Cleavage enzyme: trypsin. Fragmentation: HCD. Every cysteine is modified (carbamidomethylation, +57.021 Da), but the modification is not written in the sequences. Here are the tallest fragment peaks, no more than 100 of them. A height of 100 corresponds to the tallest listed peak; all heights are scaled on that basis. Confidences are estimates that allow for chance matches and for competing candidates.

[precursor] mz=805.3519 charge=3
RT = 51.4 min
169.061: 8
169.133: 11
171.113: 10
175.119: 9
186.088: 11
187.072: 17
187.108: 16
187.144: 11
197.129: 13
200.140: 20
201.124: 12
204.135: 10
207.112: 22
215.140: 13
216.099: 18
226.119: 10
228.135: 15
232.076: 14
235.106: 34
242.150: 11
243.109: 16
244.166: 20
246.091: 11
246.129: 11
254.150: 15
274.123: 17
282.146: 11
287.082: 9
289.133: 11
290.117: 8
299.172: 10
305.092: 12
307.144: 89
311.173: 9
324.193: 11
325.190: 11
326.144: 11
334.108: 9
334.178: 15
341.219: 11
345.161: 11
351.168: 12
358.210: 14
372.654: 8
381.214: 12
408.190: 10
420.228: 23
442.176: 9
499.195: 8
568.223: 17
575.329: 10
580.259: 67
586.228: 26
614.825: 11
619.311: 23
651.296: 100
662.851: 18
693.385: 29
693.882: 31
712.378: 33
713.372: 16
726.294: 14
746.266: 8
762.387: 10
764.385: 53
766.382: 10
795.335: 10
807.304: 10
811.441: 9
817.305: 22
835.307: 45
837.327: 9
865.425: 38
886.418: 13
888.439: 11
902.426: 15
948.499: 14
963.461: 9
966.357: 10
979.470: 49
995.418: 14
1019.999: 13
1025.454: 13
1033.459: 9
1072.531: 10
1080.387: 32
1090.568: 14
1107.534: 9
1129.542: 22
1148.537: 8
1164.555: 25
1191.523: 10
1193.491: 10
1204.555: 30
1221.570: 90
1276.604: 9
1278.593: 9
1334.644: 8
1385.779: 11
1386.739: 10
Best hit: EGICGSCAMNIGGQNTLACICK (99%)
Mass error: +0.9 ppm | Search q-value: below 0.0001 | Residues the ladder does not order: E1-G2, I3-A8, C21-K22
Interpreted peaks: 169.061 b2-H2O, 171.113 int GI, 186.088 int GQ, 187.072 b2, 187.144 int TL-CO, 197.129 int TL-H2O, 200.140 int NI-CO, 215.140 int TL, 216.099 int NT, 228.135 int NI, 232.076 int CA, 243.109 int QN, 246.091 int MN, 246.129 int IC-CO, 274.123 int IC, 282.146 b3-H2O, 287.082 int CGS-H2O, 289.133 y2-H2O, 290.117 y2-NH3, 305.092 int CGS, 307.144 y2, 345.161 int LAC, 420.228 y3, 442.176 b4-H2O, 499.195 b5-H2O, 580.259 y4, 586.228 b6-H2O, 651.296 y5, 746.266 b7-H2O, 764.385 y6, 817.305 b8-H2O, 835.307 b8, 865.425 y7, 966.357 b9, 979.470 y8, 1080.387 b10, 1107.534 y9, 1164.555 y10, 1193.491 b11, 1204.555 y11-NH3, 1221.570 y11, 1334.644 y12
Probable co-eluting peptide: GPAPLNLHVPAYSFK [z=2] - 226.119 b3, 381.214 y3, 811.441 y7, 948.499 y8